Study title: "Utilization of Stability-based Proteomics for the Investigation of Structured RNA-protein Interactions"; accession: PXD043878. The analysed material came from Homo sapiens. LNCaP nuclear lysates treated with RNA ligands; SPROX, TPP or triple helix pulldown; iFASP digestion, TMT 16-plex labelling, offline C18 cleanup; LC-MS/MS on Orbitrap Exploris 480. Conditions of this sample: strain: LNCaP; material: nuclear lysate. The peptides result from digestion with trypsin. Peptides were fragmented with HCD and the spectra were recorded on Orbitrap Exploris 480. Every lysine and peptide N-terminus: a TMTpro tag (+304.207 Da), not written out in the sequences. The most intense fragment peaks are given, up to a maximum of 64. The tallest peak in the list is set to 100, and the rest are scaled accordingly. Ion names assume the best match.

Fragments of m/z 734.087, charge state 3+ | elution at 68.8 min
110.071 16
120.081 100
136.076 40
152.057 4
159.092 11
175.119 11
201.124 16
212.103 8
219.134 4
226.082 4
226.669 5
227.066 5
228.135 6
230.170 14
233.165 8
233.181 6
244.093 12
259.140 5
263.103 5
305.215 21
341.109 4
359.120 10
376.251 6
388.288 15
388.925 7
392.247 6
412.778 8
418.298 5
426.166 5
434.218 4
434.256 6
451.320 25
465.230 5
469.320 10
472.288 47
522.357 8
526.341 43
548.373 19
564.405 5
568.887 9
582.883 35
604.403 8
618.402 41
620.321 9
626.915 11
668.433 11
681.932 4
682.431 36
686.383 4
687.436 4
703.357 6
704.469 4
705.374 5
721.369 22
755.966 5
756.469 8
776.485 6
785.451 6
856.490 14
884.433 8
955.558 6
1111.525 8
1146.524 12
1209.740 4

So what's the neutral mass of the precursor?
Mass (neutral) 2199.239 Da, computed as (m/z − 1.00728) × 3.

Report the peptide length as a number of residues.
The peptide has 14 residues.

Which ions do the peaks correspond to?
219.134 y2 | 392.247 b1 | 412.778 b2++ | 469.320 b3++ | 526.341 b4++ | 582.883 b5++ | 618.402 b6++ | 682.431 b7++ | 755.966 b8++ | 201.124 y2-H2O | 341.109 NED-H2O internal | 359.120 NED internal | 120.081 imm F | 305.215 whole tag | 756.469 b8++ 13C

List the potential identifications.
SKLNLAQFLNEDLS [confident]

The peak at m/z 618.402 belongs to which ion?
It is b6++ at m/z 618.402: the first 6 residues (SKLNLA), charge 2+.

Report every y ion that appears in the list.
y2.

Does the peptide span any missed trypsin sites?
The sequence shows 1: after K2.

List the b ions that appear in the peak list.
b1, b2, b3, b4, b5, b6, b7 and b8.